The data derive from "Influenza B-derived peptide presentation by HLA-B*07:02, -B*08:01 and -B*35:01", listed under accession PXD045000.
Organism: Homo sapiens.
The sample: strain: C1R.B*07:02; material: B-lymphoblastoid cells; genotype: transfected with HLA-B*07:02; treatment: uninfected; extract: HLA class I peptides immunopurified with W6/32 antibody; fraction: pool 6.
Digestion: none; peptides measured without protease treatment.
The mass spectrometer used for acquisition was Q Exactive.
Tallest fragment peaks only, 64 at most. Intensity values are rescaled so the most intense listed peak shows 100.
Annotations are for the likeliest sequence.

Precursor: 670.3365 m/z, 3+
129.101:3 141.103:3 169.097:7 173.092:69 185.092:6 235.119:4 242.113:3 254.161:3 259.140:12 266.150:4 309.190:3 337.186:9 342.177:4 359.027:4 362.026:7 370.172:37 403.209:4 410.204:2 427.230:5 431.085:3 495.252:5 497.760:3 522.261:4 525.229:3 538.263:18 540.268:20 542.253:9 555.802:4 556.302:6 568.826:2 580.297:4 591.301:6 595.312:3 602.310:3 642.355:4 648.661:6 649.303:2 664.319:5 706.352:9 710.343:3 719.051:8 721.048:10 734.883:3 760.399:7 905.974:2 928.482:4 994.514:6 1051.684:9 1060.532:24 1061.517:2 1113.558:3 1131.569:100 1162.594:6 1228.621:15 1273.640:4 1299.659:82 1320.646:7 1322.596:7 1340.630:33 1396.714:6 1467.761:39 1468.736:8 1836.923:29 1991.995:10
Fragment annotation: 141.103 PA-CO internal; 169.097 PA internal; 173.092 y2; 185.092 PS internal; 235.119 b2; 242.113 PSG internal; 266.150 PPA internal; 337.186 APAP internal; 370.172 PSGQ internal; 403.209 b4; 410.204 PAPSG internal; 495.252 b10++; 522.261 b5-H2O; 525.229 y6-NH3; 538.263 PAPSGQ internal; 540.268 b5; 542.253 y6; 710.343 y8; 1060.532 b11; 1113.558 b12-H2O; 1131.569 b12; 1228.621 b13; 1299.659 b14; 1396.714 b15; 1467.761 b16; 1836.923 b20
Leading candidate: HPPAHPPPSAAAPAPAPSGQPG
Confidence: 0.99
Close rivals: nothing close
Mods: none | Elemental formula: C90H133N27O26 | Matched intensity: 69% | Bonds covered: 11 of 21 | Source protein: Coiled-coil-helix-coiled-coil-helix domain-containing protein 10, mitochondrial (CHCHD10, Q8WYQ3) | Neutral mass: 2007.988 Da